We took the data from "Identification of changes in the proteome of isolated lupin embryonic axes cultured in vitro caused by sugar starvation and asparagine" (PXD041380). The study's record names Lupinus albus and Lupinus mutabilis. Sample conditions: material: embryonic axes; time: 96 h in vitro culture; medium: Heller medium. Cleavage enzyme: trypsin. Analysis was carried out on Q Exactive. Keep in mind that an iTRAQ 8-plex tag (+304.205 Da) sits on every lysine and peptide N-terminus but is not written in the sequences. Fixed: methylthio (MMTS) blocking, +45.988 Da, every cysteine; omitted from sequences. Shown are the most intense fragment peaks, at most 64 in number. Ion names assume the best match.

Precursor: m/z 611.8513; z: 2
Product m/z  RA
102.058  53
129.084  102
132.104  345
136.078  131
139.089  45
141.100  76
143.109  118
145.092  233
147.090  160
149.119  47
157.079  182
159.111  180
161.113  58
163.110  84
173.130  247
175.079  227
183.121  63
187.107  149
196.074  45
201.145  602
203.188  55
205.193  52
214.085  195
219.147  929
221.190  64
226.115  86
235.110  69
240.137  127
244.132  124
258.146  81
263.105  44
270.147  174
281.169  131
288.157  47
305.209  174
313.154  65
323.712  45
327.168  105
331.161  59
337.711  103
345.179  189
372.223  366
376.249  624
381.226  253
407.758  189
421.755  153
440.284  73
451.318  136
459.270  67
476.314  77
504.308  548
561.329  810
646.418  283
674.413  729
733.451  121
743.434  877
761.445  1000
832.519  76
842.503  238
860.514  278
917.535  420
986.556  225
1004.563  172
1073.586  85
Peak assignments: 376.25 is b1, 504.31 is b2, 561.33 is b3, 674.41 is b4, 761.45 is b5, 860.51 is b6, 917.54 is b7, 1004.56 is b8, 288.16 is y3-H2O, 345.18 is y4-H2O, 743.43 is b5-H2O, 842.50 is b6-H2O, 986.56 is b8-H2O, 1073.59 is b9-H2O, 476.31 is a2, 646.42 is a4, 733.45 is a5, 832.52 is a6, 159.11 is internal-SV-CO, 187.11 is internal-SV, 258.15 is internal-GIS, 331.16 is internal-SVGS
Sequences that fit:
1) AQGISVGSSL (prob. 50%)
2) AQGLSVGSSL (prob. 50%)
Observed mass: 1221.688 Da